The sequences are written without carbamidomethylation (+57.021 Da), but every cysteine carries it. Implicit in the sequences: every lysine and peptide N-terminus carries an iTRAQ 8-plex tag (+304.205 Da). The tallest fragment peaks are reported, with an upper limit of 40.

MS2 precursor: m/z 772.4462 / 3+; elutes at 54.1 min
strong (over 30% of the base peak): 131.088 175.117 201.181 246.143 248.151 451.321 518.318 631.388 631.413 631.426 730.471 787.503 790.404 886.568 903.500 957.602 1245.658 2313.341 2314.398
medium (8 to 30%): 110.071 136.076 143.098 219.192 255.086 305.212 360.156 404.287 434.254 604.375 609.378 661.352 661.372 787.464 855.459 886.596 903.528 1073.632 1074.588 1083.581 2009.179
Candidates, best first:
- VNLVGVAIGN(+0.98)GIIEAVTQSR - low
Precursor neutral mass: 2314.317 Da
Fragment annotation: 175.117: y1 +R, 661.372: y6, 790.404: y7 +E, 903.500: y8 +I, 1245.658: y12, 404.287: b1 +V, 518.318: b2 +N, 631.413: b3 +L, 730.471: b4 +V, 787.503: b5 +G, 886.568: b6 +V, 957.602: b7 +A, 305.212: intact tag

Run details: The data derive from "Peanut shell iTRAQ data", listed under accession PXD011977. Sampled organism(s): Arachis hypogaea. Cleavage enzyme: trypsin. The instrument in this experiment was TripleTOF 5600.